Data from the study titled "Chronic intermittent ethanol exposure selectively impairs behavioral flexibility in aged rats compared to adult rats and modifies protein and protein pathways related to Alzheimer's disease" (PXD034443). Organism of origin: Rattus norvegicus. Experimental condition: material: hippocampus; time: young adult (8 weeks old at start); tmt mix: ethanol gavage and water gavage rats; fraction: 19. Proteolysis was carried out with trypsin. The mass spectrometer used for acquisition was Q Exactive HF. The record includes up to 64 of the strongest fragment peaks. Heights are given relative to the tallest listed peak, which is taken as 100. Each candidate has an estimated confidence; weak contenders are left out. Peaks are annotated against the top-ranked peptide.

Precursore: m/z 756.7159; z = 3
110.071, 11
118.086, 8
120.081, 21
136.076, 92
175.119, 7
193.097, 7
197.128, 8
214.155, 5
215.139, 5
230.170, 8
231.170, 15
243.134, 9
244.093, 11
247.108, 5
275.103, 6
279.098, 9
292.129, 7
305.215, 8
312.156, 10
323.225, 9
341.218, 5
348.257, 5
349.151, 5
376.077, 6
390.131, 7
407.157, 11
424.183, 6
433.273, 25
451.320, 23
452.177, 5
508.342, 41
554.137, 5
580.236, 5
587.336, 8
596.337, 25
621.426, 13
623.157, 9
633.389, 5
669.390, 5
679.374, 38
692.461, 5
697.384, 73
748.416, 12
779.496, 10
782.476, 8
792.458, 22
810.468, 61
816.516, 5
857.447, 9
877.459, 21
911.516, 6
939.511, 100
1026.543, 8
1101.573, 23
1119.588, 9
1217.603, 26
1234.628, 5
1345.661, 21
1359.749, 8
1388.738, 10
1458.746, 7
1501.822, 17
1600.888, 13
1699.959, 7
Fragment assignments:
118.086 y_1
231.170 y_2
433.273 b_1
596.337 b_2
697.384 b_3
810.468 b_4
939.511 b_5
1217.603 b_7
1345.661 b_8
1458.746 b_9
341.218 y_3-H2O
679.374 b_3-H2O
792.458 b_4-H2O
669.390 a_3
782.476 a_4
911.516 a_5
197.128 TI-H2O internal
215.139 TI internal
243.134 IE internal
244.093 DQ internal
279.098 YD internal
292.129 YQ internal
349.151 GYQ internal
407.157 YDQ internal
136.076 Imm-Y
305.215 tag ion
Candidates, best first:
* (tmtpro)-QYTIEYDQISGSGYQLV (0.99)
Precursor error: -1.0 ppm
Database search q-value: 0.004
From protein: Palmitoyltransferase ZDHHC17 (Zdhhc17, E9PTT0)
Location: 606-622
Taxon: Rattus norvegicus
Observed mass: 2267.126 Da
Order not shown by the fragments: Y6-D7, S10-Q15